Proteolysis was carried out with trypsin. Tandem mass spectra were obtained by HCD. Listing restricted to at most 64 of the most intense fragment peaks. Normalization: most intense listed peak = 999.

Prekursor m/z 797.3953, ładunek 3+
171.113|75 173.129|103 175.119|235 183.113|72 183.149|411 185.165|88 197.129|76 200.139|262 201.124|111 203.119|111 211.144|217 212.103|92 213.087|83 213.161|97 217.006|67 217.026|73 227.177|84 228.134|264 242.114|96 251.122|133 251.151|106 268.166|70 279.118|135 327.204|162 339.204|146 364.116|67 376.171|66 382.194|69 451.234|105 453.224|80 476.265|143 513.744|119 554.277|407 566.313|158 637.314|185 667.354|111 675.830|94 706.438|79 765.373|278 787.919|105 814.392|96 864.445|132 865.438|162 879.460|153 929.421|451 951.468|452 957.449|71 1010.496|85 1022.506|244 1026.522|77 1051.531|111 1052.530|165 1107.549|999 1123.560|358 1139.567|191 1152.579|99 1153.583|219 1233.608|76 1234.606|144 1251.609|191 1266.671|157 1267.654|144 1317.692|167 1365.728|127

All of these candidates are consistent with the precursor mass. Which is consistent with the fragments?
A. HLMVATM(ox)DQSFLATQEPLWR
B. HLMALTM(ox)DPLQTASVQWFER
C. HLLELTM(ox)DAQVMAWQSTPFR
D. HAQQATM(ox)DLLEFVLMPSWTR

B = HLMALTM(ox)DPLQTASVQWFER.

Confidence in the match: almost certain, 99%
Marked peaks: 175.12 [y1 +R], 451.23 [y3 +FE], 637.31 [y4 +W], 765.37 [y5 +Q], 864.45 [y6 +V], 951.47 [y7 +S], 1022.51 [y8 +A], 1123.56 [y9 +T], 1251.61 [y10 +Q], 251.15 [b2 +HL], 382.19 [b3 +M], 453.22 [b4 +A], 566.31 [b5 +L], 667.35 [b6 +T], 814.39 [b7 +M(ox)], 929.42 [b8 +D], 513.74 [b9++ +P], 1139.57 [b10 +L], 1233.61 [y10-H2O], 1234.61 [y10-NH3], 675.83 [b12-H2O++], 339.20 [internal PLQ], 364.12 [internal TM(ox)D]
Looks chimeric with: NIVLTGGNSLFPGFR [z=2] - 228.13 [b2], 327.20 [b3], 476.27 [y4], 1051.53 [y10], 1152.58 [y11]